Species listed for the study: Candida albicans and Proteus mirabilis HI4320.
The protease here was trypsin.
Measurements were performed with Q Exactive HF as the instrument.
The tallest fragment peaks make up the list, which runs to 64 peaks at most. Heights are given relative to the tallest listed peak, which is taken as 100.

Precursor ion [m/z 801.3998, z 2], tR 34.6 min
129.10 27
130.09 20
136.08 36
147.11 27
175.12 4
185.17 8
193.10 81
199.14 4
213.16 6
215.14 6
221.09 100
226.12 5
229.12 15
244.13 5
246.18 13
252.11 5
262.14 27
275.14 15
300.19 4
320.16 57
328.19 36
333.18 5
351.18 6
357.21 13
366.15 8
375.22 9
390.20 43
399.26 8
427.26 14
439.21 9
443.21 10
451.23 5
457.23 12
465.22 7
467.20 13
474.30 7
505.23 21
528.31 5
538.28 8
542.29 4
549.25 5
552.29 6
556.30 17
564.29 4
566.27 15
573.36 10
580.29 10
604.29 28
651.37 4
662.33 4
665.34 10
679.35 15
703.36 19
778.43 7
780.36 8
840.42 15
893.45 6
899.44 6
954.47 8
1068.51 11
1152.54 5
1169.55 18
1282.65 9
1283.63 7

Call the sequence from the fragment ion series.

Charge 2+ and m/z 801.3998 put the neutral mass of the precursor at 1600.785 Da.

The y series goes from the C-terminus, and its starting value is water plus a proton (19.018):
y1 147.11: +128.09 = K
y2 262.14: +115.03 = D
y3 333.18: +71.04 = A
y4 390.20: +57.02 = G
y5 505.23: +115.03 = D
y6 604.29: +99.06 = V
y7 703.36: +99.07 = V
y8 840.42: +137.06 = H
y9 954.47: +114.05 = N
y10 1068.51: +114.04 = N
y11 1169.55: +101.04 = T
y12 1282.65: +113.10 = L/I
MH+ exceeds the last y ion by 319.14, corresponding to a gap (residues unknown)

b series, read from the N-terminus, starting from a proton (1.007):
b2 221.09: +220.08 = a gap that fits G + Y (order open)
b3 320.16: +99.07 = V
b ion 899.44: +579.28 = a gap (residues unknown)

Reading, N- to C-terminus: [220.08 Da]VLTNNHVVDGADK (unresolved stretches are given as masses). L = Leu or Ile.

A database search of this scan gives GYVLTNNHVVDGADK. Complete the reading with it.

220.08 = GY (calculated 220.085)
Total: 1600.785 Da calculated, 1600.785 Da from the precursor.

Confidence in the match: 99%
Annotation: y1-H2O 129.10, y1-NH3 130.09, Imm-Y 136.08, y1 147.11, int. VL-CO 185.17, a2 193.10, int. VV 199.14, int. VL 213.16, int. LT 215.14, b2 221.09, y2-H2O 244.13, int. NH 252.11, y2 262.14, b3 320.16, y3 333.18, int. NHV 351.18, int. NNH 366.15, y4 390.20, int. NNHV 465.22, int. TNNH 467.20, y5 505.23, y6 604.29, b13-NH3²⁺ 662.33, y7 703.36, y8 840.42, b8 899.44, y9 954.47, y10 1068.51, y11 1169.55, y12 1282.65